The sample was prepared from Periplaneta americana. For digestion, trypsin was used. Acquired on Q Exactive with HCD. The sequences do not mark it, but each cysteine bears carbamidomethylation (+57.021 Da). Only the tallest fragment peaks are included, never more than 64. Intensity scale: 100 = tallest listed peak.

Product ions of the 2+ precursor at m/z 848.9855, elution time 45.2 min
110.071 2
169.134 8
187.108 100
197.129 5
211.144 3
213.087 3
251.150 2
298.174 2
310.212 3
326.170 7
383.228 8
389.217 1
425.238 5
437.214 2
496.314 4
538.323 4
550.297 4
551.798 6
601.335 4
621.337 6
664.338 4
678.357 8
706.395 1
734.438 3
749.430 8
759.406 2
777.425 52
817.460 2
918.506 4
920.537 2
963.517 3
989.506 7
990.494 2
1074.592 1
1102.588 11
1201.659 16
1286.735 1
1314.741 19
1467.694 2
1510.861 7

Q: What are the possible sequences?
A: HIADLAGVPDLVLPVPA
Certainty: 0.99

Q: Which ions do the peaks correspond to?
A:
110.07	Imm-H
169.13	internal VP-CO
187.11	y2+
197.13	internal VP
211.14	internal LP
213.09	internal PD
251.15	b2+
310.21	internal VLP
326.17	internal PDL
383.23	y4+
389.22	b8++
425.24	internal VPDL
437.21	b4+
496.31	y5+
538.32	internal PDLVL
550.30	b5+
551.80	b11++
601.34	b12++
621.34	b6+
678.36	b7+
706.40	b14++
749.43	a8+
759.41	b8-H2O+
777.43	b8+
920.54	y9+
989.51	b10+
1074.59	a11+
1102.59	b11+
1201.66	b12+
1314.74	b13+
1510.86	b15+